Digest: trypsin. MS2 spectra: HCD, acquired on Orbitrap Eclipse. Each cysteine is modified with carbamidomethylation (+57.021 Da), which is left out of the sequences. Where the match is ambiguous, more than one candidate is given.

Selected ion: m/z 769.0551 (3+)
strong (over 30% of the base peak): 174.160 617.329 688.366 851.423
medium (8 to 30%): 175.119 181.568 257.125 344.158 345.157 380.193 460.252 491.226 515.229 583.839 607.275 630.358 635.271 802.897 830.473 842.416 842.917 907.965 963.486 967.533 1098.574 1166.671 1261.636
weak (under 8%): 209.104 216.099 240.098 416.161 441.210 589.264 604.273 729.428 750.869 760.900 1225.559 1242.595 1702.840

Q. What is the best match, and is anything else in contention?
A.
* FSQQIPSQQYMHTVK[+42.0106]PTSR 0.99

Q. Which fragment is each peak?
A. 175.119 y1 | 460.252 y4 | 630.358 y5 | 729.428 y6 | 830.473 y7 | 967.533 y8 | 1098.574 y9 | 1261.636 y10 | 802.897 y13++ | 851.423 y14++ | 907.965 y15++ | 491.226 b4 | 750.869 y12-NH3++ | 842.416 y14-H2O++ | 842.917 y14-NH3++ | 963.486 y16-NH3++ | 345.157 b3-H2O | 216.099 int SQ | 257.125 int QQ | 344.158 int SQQ | 441.210 int PSQQ | 604.273 int PSQQY